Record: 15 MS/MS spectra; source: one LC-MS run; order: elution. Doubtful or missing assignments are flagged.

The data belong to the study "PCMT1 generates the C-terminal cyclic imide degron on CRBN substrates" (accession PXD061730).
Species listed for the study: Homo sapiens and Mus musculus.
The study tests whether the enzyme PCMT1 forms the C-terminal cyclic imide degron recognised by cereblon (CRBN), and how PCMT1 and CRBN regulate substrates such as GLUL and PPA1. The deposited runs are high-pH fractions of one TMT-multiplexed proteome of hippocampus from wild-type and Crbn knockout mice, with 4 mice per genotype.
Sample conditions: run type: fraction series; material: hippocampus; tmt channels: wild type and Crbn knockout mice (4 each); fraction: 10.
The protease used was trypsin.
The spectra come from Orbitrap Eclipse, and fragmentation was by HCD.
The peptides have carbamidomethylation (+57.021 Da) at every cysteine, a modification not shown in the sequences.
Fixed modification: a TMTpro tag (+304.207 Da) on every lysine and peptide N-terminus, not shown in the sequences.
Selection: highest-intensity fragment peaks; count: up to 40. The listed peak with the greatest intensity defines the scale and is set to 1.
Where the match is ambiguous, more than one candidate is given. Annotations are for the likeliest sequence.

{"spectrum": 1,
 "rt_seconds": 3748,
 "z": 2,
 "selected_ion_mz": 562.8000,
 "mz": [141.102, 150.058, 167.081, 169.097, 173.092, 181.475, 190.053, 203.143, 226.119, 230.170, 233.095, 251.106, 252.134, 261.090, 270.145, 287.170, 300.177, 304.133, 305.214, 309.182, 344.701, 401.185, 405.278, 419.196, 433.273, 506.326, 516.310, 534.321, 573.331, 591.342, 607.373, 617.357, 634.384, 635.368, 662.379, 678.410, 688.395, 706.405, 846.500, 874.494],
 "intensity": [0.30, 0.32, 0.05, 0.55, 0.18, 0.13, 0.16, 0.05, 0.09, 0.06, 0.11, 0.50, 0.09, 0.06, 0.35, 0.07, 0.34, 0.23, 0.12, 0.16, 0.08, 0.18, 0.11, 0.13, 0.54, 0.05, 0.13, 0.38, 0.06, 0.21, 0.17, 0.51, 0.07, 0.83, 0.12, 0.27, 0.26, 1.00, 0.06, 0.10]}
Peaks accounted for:
150.058  y1
251.106  y2
419.196  y4
433.273  b1
534.321  b2
635.368  b3
706.405  b4
874.494  b6
233.095  y2-H2O
304.133  y3-H2O
401.185  y4-H2O
516.310  b2-H2O
617.357  b3-H2O
688.395  b4-H2O
405.278  a1
506.326  a2
607.373  a3
678.410  a4
846.500  a6
141.102  int. AP-CO
169.097  int. AP
173.092  int. TA
252.134  int. TAP-H2O
270.145  int. TAP
305.214  tag ion
First choice: QTTAPATM, 99%
Elemental formula: C41[13C]7H82N10[15N]2O16S
Calculated mass: 1123.5868 Da
Bonds covered: 6 of 7

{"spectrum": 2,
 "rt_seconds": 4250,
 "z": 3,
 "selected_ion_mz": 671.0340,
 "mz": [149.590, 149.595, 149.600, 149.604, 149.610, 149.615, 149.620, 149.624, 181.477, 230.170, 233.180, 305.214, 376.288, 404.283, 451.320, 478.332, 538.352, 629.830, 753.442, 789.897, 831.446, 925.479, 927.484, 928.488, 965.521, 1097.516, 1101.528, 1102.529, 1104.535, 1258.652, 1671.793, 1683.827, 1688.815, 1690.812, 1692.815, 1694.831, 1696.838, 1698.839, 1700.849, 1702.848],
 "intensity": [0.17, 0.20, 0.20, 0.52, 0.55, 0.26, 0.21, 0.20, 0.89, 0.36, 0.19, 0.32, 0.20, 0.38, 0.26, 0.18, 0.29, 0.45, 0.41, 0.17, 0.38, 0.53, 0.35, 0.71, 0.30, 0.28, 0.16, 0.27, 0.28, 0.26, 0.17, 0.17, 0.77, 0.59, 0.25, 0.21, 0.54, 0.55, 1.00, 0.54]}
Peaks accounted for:
451.320  y1
538.352  y2
753.442  y4
965.521  y6
404.283  b1
1258.652  b9
629.830  b9++
831.446  b5-NH3
376.288  a1
305.214  tag ion
First choice: VCAGRPTPDSQSK, 90%
Elemental formula: C72[13C]14H145N21[15N]4O27S
Calculated mass: 2010.0814 Da
Bonds covered: 5 of 12

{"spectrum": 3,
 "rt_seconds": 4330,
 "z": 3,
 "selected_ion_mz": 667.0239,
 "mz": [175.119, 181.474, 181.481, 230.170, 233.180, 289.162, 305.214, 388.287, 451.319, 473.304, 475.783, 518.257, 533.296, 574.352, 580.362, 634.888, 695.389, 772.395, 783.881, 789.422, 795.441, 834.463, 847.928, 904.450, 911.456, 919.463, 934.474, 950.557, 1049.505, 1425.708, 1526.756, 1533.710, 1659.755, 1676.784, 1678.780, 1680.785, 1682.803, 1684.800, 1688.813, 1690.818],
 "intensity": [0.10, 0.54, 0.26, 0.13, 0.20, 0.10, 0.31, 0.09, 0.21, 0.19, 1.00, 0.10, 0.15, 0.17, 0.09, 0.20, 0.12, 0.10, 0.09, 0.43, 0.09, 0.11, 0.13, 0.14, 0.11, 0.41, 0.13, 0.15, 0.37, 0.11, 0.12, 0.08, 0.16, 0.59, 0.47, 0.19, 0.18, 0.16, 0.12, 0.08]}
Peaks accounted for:
451.319  y1
580.362  y2
695.389  y3
950.557  y5
475.783  y5++
533.296  y6++
1425.708  y10
1526.756  y11
473.304  b2
574.352  b3
934.474  b7
1049.505  b8
834.463  y4-NH3
305.214  tag ion
First choice: PATTGSDDVRDEK, 99%
Elemental formula: C71[13C]14H141N19[15N]4O31
Calculated mass: 1998.0515 Da
Bonds covered: 7 of 12

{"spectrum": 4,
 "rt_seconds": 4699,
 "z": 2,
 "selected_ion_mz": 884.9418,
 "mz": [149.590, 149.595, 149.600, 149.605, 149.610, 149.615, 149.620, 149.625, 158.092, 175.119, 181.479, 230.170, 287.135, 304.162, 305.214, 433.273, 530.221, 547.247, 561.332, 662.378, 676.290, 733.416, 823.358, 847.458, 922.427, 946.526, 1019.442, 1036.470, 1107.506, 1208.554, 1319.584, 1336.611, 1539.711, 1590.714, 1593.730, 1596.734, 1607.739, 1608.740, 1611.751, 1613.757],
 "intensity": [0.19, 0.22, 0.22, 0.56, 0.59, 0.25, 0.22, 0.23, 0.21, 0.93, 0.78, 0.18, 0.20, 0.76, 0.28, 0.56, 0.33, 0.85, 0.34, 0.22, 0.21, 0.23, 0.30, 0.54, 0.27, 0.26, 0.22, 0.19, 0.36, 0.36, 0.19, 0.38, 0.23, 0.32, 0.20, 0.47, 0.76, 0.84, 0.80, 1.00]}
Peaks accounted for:
175.119  y1
304.162  y2
547.247  y4
676.290  y5
823.358  y6
922.427  y7
1036.470  y8
1107.506  y9
1208.554  y10
1336.611  y11
433.273  b1
561.332  b2
662.378  b3
733.416  b4
847.458  b5
946.526  b6
158.092  y1-NH3
287.135  y2-NH3
530.221  y4-NH3
1019.442  y8-NH3
1319.584  y11-NH3
305.214  tag ion
First choice: QQTANVFENEER, 99%
Elemental formula: C68[13C]7H118N20[15N]2O27
Calculated mass: 1767.8712 Da
Bonds covered: 10 of 11

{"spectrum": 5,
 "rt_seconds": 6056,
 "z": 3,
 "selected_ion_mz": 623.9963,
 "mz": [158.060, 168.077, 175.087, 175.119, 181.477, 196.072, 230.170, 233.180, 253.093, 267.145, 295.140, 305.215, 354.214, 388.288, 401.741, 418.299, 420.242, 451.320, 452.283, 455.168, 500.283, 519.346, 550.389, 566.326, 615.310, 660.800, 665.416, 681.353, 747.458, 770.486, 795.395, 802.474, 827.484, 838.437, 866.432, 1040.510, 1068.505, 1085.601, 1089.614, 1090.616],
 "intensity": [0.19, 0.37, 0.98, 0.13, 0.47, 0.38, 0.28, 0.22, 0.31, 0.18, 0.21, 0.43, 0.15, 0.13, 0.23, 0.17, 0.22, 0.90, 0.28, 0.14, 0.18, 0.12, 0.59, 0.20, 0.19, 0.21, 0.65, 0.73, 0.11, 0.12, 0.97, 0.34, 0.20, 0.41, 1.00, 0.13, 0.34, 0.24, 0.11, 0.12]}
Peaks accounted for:
451.320  y1
550.389  y2
665.416  y3
802.474  y4
401.741  y4++
452.283  b1
566.326  b2
681.353  b3
795.395  b4
866.432  b5
1068.505  b6
660.800  b8++
838.437  a5
1040.510  a6
253.093  int. HD
455.168  int. W[Oxidation]HD
305.215  tag ion
First choice: FNDNAW[Oxidation]HDVK, 90%
Elemental formula: C72[13C]14H126N18[15N]4O24
Calculated mass: 1868.9666 Da
Bonds covered: 9 of 9

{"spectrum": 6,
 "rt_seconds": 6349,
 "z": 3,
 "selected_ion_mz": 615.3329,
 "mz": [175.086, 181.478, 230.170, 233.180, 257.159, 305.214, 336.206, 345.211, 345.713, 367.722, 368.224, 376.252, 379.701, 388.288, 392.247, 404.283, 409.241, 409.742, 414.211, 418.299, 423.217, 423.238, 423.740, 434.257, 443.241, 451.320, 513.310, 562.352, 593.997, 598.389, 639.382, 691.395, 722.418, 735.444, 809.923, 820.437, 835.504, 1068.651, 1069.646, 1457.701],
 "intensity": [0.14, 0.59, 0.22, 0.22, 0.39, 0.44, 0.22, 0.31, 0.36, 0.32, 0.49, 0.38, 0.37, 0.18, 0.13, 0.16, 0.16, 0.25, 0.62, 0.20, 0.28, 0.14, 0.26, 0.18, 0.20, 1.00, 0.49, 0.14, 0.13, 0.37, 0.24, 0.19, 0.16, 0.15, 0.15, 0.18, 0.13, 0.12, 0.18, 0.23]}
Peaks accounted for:
451.320  y1
639.382  y3
376.252  b1
513.310  b2
257.159  b2++
379.701  b4++
423.217  b5++
722.418  y4-CH4SO
835.504  y5-CH4SO
414.211  b5-H2O++
305.214  tag ion
First choice: AHMNSVLM[Oxidation]GMK at M+1, 95%
Elemental formula: C66[13C]14H137N17[15N]4O21S3
Calculated mass: 1841.9811 Da
Bonds covered: 6 of 10

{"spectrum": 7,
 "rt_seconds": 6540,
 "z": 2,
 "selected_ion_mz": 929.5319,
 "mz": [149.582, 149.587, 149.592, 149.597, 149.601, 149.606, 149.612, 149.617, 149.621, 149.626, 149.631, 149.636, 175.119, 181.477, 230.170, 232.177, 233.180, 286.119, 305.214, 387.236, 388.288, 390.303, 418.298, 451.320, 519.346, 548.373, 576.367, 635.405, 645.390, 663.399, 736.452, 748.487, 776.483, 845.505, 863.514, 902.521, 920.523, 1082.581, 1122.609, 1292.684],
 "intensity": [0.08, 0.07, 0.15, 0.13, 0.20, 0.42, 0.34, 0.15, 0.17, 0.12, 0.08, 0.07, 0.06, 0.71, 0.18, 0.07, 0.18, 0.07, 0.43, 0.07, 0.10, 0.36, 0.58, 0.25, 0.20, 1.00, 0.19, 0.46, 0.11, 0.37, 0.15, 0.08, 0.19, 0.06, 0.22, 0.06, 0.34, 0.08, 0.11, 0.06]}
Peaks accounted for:
451.320  y1
548.373  y2
635.405  y3
736.452  y4
1082.581  y7
418.298  b1
519.346  b2
576.367  b3
663.399  b4
776.483  b5
863.514  b6
1122.609  b8
645.390  b4-H2O
845.505  b6-H2O
902.521  b7-H2O
1292.684  b10-H2O
390.303  a1
748.487  a5
305.214  tag ion
First choice: LTGSLSGW[Oxidation]TSPK, 75%

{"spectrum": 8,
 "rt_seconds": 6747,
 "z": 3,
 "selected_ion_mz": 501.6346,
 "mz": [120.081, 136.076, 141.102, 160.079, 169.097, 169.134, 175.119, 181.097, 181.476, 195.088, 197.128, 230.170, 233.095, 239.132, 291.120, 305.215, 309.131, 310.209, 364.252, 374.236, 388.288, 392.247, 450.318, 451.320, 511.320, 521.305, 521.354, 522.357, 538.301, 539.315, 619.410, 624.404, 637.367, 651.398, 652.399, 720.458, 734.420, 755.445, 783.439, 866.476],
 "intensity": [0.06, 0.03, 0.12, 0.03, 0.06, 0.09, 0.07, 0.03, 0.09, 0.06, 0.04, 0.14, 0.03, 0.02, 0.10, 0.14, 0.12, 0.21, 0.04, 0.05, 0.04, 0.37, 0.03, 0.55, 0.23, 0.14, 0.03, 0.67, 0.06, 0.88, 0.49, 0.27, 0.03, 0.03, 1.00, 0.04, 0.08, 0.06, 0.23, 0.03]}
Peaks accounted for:
451.320  y1
522.357  y2
619.410  y3
310.209  y3++
720.458  y4
392.247  b1
539.315  b2
652.399  b3
783.439  b4
521.305  b2-H2O
866.476  b5-H2O
364.252  a1
511.320  a2
624.404  a3
755.445  a4
141.102  int. PA-CO
169.097  int. PA
233.095  int. MT
120.081  imm F
305.215  tag ion
First choice: SFLMTPAK, 99%
Elemental formula: C57[13C]14H117N11[15N]4O17S
Calculated mass: 1501.8824 Da
Bonds covered: 7 of 7

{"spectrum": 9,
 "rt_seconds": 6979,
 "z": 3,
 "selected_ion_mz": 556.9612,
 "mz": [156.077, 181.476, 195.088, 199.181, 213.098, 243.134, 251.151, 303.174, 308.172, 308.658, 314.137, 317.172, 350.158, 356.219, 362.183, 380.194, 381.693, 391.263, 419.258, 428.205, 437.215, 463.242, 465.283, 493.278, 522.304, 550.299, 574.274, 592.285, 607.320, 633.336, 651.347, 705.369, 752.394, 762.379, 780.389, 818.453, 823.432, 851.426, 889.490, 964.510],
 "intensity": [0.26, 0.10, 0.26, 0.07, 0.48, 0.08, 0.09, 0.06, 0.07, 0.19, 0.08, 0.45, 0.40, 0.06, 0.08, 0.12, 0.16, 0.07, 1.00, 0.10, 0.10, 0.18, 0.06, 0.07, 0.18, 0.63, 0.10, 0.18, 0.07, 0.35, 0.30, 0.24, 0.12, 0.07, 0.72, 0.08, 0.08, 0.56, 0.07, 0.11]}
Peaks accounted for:
156.077  y1
213.098  y2
350.158  y3
463.242  y4
592.285  y5
705.369  y6
818.453  y7
889.490  y8
419.258  b1
550.299  b2
651.347  b3
780.389  b4
851.426  b5
964.510  b6
195.088  y2-H2O
574.274  y5-H2O
633.336  b3-H2O
762.379  b4-H2O
391.263  a1
522.304  a2
752.394  a4
823.432  a5
243.134  int. LE
251.151  int. LH
308.172  int. LHG
356.219  int. LLE
362.183  int. ELH-H2O
380.194  int. ELH
437.215  int. ELHG
493.278  int. LELH
First choice: NMTEALLELHGH, 99%
Elemental formula: C66[13C]7H118N18[15N]2O22S
Calculated mass: 1667.8626 Da
Bonds covered: 11 of 11

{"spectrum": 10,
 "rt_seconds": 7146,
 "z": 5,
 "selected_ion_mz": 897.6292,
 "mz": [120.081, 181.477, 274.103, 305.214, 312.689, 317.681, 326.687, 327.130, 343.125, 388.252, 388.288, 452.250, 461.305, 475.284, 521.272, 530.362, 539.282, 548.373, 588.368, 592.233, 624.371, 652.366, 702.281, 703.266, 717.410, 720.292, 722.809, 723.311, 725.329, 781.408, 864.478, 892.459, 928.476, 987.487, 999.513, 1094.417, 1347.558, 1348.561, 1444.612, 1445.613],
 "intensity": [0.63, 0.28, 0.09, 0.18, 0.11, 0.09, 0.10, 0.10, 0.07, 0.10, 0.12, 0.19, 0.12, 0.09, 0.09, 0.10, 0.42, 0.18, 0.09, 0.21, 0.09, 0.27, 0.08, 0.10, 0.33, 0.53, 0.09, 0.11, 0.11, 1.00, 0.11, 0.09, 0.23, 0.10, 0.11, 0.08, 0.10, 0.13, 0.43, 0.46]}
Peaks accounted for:
592.233  y4
720.292  y5
1094.417  y8
1347.558  y11
1444.612  y12
722.809  y12++
987.487  y14++
452.250  b1
539.282  b2
652.366  b3
781.408  b4
928.476  b5
999.513  b6
703.266  y5-NH3
475.284  b2-CH4SO
521.272  b2-H2O
588.368  b3-CH4SO
717.410  b4-CH4SO
864.478  b5-CH4SO
624.371  a3
274.103  int. TGD
327.130  int. PN[Deamidated]GG
530.362  int. PK
120.081  imm F
305.214  tag ion
723.311  y12++ isotope
1348.561  y11 isotope
1445.613  y12 isotope
First choice: M[Oxidation]SLEFATGDSTQPN[Deamidated]GGLSHTGTPKPPGVQMDQPCCR, 85%
Elemental formula: C175[13C]14H301N49[15N]4O64S4
Calculated mass: 4483.1162 Da
Bonds covered: 12 of 35

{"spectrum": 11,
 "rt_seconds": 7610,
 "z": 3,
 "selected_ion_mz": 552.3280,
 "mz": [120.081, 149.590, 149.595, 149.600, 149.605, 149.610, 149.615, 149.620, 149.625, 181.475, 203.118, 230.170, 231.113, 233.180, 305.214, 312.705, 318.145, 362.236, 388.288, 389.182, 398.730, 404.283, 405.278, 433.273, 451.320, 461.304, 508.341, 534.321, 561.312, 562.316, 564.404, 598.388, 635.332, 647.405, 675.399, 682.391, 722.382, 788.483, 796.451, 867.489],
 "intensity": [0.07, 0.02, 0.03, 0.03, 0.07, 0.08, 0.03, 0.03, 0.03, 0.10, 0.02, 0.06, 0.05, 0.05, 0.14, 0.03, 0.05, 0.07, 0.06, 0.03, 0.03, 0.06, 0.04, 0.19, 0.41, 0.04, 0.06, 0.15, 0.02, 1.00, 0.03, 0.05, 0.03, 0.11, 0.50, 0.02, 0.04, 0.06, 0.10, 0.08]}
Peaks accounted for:
451.320  y1
598.388  y2
796.451  y4
398.730  y4++
867.489  y5
362.236  b1
433.273  b2
562.316  b3
675.399  b4
788.483  b5
405.278  a2
534.321  a3
647.405  a4
203.118  int. T[Dehydrated]F-CO
231.113  int. T[Dehydrated]F
120.081  imm F
305.214  tag ion
First choice: GAEILADT[Dehydrated]FK, 50%; or GAEILAD[Dehydrated]TFK, 40%
The peaks do not settle the modification site.

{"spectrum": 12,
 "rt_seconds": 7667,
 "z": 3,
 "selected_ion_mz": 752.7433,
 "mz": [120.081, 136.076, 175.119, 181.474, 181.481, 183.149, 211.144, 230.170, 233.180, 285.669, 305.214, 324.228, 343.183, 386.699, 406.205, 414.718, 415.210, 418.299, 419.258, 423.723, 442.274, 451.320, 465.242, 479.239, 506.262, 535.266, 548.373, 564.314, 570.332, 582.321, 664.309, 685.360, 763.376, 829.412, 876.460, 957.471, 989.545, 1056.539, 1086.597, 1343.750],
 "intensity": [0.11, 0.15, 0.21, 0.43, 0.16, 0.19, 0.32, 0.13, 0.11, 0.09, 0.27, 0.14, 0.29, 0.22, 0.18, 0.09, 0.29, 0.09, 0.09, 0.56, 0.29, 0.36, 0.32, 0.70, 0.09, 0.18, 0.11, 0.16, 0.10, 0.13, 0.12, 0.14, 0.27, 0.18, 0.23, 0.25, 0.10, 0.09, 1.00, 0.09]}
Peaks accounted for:
175.119  y1
535.266  y4
664.309  y5
763.376  y6
876.460  y7
989.545  y8
1086.597  y9
442.274  b1
570.332  b2
285.669  b2++
685.360  b3
343.183  b3++
386.699  b4++
829.412  b5
415.210  b5++
957.471  b6
479.239  b6++
1056.539  b7
406.205  b5-H2O++
183.149  int. IP-CO
211.144  int. IP
324.228  int. IPL
305.214  tag ion
First choice: HQDSGQVIPLIVESCIR at M+1, 99%
Elemental formula: C91[13C]7H164N26[15N]2O30S
Calculated mass: 2254.2064 Da
Bonds covered: 14 of 16

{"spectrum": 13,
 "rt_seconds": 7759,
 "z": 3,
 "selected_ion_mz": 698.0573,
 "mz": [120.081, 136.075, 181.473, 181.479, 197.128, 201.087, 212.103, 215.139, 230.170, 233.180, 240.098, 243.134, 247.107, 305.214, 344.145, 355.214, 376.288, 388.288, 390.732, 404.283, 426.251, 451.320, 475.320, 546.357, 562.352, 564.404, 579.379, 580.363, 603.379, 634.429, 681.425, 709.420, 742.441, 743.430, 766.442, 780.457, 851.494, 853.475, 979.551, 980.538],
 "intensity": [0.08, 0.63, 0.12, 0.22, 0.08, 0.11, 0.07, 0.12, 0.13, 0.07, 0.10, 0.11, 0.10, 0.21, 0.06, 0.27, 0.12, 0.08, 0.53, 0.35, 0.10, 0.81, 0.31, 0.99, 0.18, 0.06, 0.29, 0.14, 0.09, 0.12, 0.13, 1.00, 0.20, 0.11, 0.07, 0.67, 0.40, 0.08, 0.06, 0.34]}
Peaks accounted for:
451.320  y1
579.379  y2
742.441  y3
404.283  b1
475.320  b2
546.357  b3
709.420  b4
780.457  b5
851.494  b6
980.538  b7
562.352  y2-NH3
853.475  y4-NH3
376.288  a1
681.425  a4
201.087  int. AQ[Deamidated]
215.139  int. Q[Deamidated]L-CO
243.134  int. Q[Deamidated]L
136.075  imm Y
305.214  tag ion
First choice: VAAYAAQ[Deamidated]LEQYQK, 80%; or VAAYAAQLEQ[Deamidated]YQK, 15%
The peaks do not settle the modification site.

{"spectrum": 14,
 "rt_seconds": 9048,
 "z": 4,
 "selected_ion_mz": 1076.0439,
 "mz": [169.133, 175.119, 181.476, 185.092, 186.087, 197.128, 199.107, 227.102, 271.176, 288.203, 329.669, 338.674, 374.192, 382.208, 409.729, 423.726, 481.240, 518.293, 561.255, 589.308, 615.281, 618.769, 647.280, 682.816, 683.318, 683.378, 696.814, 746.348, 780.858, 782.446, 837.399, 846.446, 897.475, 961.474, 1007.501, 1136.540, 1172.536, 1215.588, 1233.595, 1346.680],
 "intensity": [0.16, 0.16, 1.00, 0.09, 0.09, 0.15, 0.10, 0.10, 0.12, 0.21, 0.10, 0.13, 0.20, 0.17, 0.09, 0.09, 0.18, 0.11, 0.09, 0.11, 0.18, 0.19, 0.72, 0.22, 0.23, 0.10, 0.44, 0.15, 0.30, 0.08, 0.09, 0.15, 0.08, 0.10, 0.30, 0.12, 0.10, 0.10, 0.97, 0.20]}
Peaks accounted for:
175.119  y1
288.203  y2
518.293  y4
1007.501  y9
1136.540  y10
1233.595  y11
1346.680  y12
589.308  b2
338.674  b3++
374.192  b4++
846.446  b5
423.726  b5++
961.474  b6
481.240  b6++
561.255  b7++
618.769  b8++
647.280  b9++
696.814  b10++
746.348  b11++
271.176  y2-NH3
1215.588  y11-H2O
329.669  b3-H2O++
683.378  b4-CH4SO
782.446  b5-CH4SO
897.475  b6-CH4SO
1172.536  b8-CH4SO
780.858  b12-H2O++
837.399  b13-H2O++
169.133  int. PV-CO
185.092  int. PS
186.087  int. GQ
197.128  int. PV
199.107  int. PE-CO
227.102  int. PE
382.208  int. PVGQ
First choice: M[Oxidation]HSAVDCN[Deamidated]GVVSLVGGPSALTSPVGQLLPEGTTTETEIR, 85%; or MH[Oxidation]SAVDCN[Deamidated]GVVSLVGGPSALTSPVGQLLPEGTTTETEIR, 5%
The peaks do not settle the modification site.
Elemental formula: C176[13C]7H303N47[15N]2O65S2
Calculated mass: 4300.1528 Da
Bonds covered: 17 of 38

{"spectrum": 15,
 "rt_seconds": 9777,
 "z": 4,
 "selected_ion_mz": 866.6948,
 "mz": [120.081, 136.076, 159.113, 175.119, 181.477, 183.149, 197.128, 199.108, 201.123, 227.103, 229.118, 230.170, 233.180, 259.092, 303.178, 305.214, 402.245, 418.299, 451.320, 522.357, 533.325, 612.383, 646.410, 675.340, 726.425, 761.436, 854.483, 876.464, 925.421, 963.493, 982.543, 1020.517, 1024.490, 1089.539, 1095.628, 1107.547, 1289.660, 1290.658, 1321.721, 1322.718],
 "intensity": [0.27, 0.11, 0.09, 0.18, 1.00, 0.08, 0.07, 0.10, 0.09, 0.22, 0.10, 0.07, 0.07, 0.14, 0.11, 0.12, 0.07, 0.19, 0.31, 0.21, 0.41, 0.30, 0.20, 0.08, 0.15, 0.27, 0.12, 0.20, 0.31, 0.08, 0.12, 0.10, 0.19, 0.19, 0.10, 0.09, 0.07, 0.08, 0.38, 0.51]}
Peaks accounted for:
175.119  y1
303.178  y2
402.245  y3
612.383  y5
726.425  y6
854.483  y7
982.543  y8
1095.628  y9
1321.721  y11
418.299  b1
533.325  b2
646.410  b3
761.436  b4
876.464  b5
963.493  b6
1020.517  b7
1107.547  b8
1089.539  b8-H2O
1289.660  b10-H2O
199.108  int. PE-CO
201.123  int. SL
227.103  int. PE
229.118  int. DL
259.092  int. EE
120.081  imm F
305.214  tag ion
1290.658  b10-H2O isotope
1322.718  y11 isotope
First choice: LDLDN[Deamidated]SGSLSVEEFMSLPELQQNPLVQR, 99%
Elemental formula: C144[13C]7H244N36[15N]2O52S
Calculated mass: 3462.7513 Da
Bonds covered: 17 of 27